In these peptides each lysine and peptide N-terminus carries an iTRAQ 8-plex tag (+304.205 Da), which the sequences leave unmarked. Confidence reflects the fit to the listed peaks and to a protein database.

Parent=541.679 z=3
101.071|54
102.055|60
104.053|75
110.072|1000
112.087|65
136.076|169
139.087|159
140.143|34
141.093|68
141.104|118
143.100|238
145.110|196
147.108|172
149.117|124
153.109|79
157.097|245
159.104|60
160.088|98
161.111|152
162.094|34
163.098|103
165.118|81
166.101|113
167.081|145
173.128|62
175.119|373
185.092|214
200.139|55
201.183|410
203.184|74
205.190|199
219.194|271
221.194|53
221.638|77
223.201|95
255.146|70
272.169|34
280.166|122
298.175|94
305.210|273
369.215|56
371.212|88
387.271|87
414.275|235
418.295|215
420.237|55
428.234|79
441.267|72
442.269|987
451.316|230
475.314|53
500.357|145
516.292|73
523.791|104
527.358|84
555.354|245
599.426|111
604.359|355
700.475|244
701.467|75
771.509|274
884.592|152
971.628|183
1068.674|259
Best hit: HIPSLATVILVR
Reliability: confident
Modifications: only the fixed ones
Elemental formula: C68[13C]7H131N20[15N]O18
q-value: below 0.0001
Observed mass: 1622.015 Da
Fragment ions: [(110.072, "immonium H"), (112.087, "immonium R-NH3"), (157.097, "internal-PS-CO"), (167.081, "internal-PS-H2O"), (175.119, "y_1+"), (185.092, "internal-PS"), (221.638, "b_1++"), (280.166, "internal-IPS-H2O"), (298.175, "internal-IPS"), (369.215, "internal-PSLA"), (387.271, "y_3+"), (414.275, "a_1+"), (442.269, "b_1+"), (500.357, "y_4+"), (527.358, "a_2+"), (555.354, "b_2+"), (599.426, "y_5+"), (700.475, "y_6+"), (771.509, "y_7+"), (884.592, "y_8+"), (971.628, "y_9+"), (1068.674, "y_10+")]

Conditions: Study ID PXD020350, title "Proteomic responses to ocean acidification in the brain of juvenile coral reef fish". The sample was obtained from Acanthochromis polyacanthus. Conditions of this sample: material: whole brain; time: juvenile, 5 weeks old; extract: protein, tryptic peptides, SCX fractionated; mixed channels: control and elevated CO2 (short-term, long-term, inter-generational) for sensitive and tolerant parental phenotypes. The sample was digested using trypsin. The spectra were recorded on Q Exactive HF.